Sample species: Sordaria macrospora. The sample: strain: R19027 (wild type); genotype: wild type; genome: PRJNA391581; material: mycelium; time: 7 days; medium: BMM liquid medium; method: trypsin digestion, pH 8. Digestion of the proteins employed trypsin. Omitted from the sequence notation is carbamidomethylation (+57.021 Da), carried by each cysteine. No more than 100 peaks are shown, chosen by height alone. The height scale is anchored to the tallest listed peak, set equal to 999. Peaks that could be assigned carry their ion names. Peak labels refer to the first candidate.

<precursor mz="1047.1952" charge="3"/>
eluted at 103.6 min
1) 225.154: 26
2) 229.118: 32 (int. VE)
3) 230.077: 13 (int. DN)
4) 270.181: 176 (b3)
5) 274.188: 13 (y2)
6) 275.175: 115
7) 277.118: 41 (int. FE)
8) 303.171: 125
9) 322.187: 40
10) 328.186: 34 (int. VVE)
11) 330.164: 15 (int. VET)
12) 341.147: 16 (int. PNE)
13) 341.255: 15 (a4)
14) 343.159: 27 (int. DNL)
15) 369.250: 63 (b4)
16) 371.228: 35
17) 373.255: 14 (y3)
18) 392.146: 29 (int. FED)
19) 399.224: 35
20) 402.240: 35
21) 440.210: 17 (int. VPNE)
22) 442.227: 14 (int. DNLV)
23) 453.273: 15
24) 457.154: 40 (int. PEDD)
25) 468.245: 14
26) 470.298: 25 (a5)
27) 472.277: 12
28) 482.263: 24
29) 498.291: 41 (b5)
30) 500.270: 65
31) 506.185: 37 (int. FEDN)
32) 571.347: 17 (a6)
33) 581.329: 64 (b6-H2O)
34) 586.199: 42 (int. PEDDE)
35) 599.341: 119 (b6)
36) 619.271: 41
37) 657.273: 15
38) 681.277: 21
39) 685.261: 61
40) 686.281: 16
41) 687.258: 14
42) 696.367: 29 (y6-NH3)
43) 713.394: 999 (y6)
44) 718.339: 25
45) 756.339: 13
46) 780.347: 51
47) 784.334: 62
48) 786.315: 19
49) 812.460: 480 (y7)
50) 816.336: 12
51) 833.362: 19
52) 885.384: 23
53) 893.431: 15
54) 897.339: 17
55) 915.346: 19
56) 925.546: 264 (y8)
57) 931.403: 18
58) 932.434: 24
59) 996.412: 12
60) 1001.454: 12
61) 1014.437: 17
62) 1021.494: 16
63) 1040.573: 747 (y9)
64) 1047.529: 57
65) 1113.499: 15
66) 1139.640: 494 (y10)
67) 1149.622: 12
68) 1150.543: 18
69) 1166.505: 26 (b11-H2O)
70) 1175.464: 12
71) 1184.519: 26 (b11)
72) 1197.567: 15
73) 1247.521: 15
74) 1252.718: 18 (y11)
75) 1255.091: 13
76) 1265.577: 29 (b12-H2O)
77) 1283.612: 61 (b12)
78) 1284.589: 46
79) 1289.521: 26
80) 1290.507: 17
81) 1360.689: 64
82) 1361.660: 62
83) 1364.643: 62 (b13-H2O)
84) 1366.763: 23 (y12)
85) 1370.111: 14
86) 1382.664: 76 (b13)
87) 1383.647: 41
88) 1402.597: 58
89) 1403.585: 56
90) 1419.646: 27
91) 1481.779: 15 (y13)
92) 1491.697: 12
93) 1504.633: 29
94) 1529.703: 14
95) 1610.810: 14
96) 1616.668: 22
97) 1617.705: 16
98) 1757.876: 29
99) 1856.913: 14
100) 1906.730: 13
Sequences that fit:
1) GLVVETPEDDEVVFEDNLVDIVPNEVVR: very high
Mass error: +0.9 ppm
Intensity explained: 70%
Bond coverage: 17 of 27
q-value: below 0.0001
Protein: Beta-mannosidase B (SMACR_01576, A0A8S8ZWR7)
Precursor neutral mass: 3138.564 Da